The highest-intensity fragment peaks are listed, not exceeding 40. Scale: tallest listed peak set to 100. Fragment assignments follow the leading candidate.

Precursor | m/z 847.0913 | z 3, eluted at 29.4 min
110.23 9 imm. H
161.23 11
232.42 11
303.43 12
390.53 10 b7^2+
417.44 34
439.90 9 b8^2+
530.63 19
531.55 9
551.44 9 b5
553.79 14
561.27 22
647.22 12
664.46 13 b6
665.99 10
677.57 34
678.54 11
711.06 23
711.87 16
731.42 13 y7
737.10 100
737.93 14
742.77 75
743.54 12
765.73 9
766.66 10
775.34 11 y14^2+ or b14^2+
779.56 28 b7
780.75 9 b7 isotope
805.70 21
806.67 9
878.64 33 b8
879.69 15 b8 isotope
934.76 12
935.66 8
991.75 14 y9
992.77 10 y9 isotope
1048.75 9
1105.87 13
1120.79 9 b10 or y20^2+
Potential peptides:
1) LGEHNIN[+0.9840]VLEGNEQFIDAAN[+0.9840]IVK - 60%
Precursor neutral mass: 2538.252 Da

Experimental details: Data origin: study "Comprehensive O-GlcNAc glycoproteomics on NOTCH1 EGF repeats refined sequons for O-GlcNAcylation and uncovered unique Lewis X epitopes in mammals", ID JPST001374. In terms of species, the sample is from Mus musculus. Recorded for this sample: genotype: EOGT overexpression. The protease here was trypsin. The instrument in this experiment was Orbitrap Fusion; ions were fragmented by HCD. MS2 resolution: low (0.5 m/z tolerance).